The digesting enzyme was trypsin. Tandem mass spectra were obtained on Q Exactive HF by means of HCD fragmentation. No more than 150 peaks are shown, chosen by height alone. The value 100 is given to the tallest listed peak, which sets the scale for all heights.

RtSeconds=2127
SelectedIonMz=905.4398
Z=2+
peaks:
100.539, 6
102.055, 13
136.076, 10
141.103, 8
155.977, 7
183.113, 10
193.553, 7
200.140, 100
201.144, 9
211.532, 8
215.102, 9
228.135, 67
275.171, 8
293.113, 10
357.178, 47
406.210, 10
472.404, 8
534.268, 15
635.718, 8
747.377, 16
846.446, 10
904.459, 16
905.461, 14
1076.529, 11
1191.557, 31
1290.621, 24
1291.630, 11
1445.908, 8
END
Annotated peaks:
* 275.171 = y2
* 406.210 = y3
* 534.268 = y4
* 747.377 = y6
* 846.446 = y7
* 1076.529 = y9
* 1191.557 = y10
* 1290.621 = y11
* 228.135 = b2
* 357.178 = b3
* 200.140 = a2
* 215.102 = VD internal
* 293.113 = EY internal
* 102.055 = imm. E
* 136.076 = imm. Y
* 201.144 = a2 isotope
* 1291.630 = y11 isotope
Match: NIEYVDTEVNVQMQK
ID confidence: 0.99
Next best: none found
Mods: none | Formula: C77H124N20O28S | Calculated monoisotopic mass: 1808.8615 Da | Mass error: +2.0 ppm | Share of listed intensity explained: 80% | Cleavages seen: 10 of 14 | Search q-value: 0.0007 | Measured neutral mass: 1808.865 Da | Order not fixed by the main ion series: N1-I2, T7-E8, N10-V11, Q14-K15